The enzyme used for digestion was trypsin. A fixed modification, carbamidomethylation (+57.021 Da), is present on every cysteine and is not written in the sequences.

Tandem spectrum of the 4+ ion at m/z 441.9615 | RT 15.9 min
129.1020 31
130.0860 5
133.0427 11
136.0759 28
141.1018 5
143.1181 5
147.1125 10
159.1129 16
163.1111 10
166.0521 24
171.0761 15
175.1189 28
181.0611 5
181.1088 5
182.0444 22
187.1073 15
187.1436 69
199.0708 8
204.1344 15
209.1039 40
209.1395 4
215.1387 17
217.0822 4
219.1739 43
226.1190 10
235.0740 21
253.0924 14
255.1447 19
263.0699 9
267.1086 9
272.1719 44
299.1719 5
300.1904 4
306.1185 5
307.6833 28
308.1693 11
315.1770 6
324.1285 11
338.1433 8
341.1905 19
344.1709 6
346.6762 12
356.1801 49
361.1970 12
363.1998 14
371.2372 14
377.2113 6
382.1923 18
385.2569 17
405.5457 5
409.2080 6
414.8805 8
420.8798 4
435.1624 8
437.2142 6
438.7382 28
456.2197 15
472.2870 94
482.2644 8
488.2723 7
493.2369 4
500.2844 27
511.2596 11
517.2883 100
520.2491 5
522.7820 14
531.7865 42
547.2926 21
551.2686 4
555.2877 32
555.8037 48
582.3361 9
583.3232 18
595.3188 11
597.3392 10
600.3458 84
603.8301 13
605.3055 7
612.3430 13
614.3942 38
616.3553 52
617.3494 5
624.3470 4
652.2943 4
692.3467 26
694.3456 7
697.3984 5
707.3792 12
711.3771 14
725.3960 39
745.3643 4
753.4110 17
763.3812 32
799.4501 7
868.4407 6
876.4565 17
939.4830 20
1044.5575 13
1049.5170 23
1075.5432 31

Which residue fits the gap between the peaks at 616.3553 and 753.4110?
Gap: 137.0557 | Match: histidine (H) | Residue mass: 137.0589

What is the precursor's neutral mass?
It is 1763.817 Da, since (m/z − 1.00728) × 4 gives that value.

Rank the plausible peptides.
VAHETCQADHVGVWR
Match confidence: secure, 99%

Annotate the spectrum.
- y1 +R, 175.1189
- y2 +W, 361.1970
- y4 +GV, 517.2883
- y5 +V, 616.3553
- y6 +H, 753.4110
- y6^2, 377.2113
- y7 +D, 868.4407
- y8 +A, 939.4830
- b3 +VAH, 308.1693
- b4 +E, 437.2142
- y2-17, 344.1709
- y9-18, 1049.5170
- b5-18, 520.2491
- a2, 143.1181
- immonium C(cam), 133.0427
Likely also present: TLREPQQSIPR, charge 3, m/z 442.25; its peaks: b2 215.1387, y2 272.1719, b3 371.2372, y3 385.2569, y4 472.2870, b4 500.2844, b5 597.3392, y5 600.3458, b6 725.3960